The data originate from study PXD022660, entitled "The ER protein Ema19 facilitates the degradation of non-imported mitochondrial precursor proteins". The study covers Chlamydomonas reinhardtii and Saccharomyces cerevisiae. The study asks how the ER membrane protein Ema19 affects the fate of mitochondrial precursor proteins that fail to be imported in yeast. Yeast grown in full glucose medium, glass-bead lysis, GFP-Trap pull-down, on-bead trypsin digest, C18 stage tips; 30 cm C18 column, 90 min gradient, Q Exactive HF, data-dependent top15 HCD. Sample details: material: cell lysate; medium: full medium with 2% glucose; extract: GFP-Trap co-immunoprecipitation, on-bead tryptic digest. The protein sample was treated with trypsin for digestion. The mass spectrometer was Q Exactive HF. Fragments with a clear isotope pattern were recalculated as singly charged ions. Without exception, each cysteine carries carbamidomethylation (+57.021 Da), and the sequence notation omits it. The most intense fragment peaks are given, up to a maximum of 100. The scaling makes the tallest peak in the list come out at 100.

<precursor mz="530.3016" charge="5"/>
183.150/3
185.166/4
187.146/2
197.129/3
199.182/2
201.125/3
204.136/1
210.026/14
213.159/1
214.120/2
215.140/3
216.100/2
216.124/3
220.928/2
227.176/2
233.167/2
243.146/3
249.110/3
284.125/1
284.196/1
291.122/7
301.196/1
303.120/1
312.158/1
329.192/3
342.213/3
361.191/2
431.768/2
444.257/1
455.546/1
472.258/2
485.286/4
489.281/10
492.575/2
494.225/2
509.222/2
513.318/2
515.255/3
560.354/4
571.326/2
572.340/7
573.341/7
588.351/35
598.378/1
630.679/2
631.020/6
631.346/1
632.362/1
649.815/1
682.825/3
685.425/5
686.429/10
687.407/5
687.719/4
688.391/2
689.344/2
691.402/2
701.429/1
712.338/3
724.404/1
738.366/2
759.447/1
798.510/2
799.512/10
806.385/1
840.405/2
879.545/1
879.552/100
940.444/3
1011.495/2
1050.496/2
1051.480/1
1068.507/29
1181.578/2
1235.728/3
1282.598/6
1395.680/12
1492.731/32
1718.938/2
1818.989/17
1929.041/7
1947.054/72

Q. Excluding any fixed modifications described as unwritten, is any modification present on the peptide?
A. Modifications to report: none.

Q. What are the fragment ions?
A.
mz,ion
329.192,y3
598.378,y5
879.552,y8
1235.728,y11
724.404,y13++
1818.989,y16
630.679,y17+++
1947.054,y18
243.146,b2
342.213,b3
489.281,b4
588.351,b5
701.429,b6
431.768,y8-NH3++
1929.041,y18-H2O
472.258,b4-NH3
571.326,b5-NH3
560.354,a5
185.166,int VI-CO
199.182,int IL-CO
213.159,int VI
214.120,int NV
227.176,int IL
284.125,int DPA

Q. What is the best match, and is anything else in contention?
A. KNVFVIGATNRPDQIDPAILRPGR
Confidence in the match: 0.99